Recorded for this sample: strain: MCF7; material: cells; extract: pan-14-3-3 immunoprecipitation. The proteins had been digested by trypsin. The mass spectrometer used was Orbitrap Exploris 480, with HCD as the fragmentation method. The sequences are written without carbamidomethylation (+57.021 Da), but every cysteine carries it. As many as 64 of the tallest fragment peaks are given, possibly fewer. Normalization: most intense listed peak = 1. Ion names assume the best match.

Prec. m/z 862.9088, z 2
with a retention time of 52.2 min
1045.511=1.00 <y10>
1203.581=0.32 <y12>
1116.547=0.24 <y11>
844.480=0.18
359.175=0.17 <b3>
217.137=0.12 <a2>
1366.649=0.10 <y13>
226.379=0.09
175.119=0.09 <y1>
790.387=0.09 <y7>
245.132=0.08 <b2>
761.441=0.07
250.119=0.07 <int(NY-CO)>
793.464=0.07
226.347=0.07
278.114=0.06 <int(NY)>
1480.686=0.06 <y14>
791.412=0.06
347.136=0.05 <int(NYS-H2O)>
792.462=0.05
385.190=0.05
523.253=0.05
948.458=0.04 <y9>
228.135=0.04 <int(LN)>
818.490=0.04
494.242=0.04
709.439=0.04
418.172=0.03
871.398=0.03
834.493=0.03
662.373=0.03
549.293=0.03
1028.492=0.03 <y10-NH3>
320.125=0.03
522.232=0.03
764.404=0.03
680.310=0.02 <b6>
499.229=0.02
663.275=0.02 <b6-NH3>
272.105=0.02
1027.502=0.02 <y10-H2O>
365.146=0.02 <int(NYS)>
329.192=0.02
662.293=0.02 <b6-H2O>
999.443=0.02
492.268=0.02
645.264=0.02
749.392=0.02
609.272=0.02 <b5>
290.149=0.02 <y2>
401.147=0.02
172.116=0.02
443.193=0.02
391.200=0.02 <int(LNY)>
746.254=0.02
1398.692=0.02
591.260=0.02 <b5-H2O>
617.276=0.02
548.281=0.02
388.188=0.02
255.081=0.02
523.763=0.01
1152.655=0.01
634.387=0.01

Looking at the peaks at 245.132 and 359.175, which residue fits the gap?
Gap of 114.043 observed, consistent with residue mass 114.043 for asparagine (N).

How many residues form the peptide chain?
The peptide has 16 residues.

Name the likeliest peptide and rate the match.
* MLNYSAPSAGGCLLDR: firm, 99%

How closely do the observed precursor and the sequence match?
Theoretical m/z = 862.9084, thus error = +0.5 ppm.

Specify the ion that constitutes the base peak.
Ion y10 is the peak at m/z 1045.511: the last 10 residues (PSAGGCLLDR), charge 1+.

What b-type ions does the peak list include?
b2, b3, b5 and b6.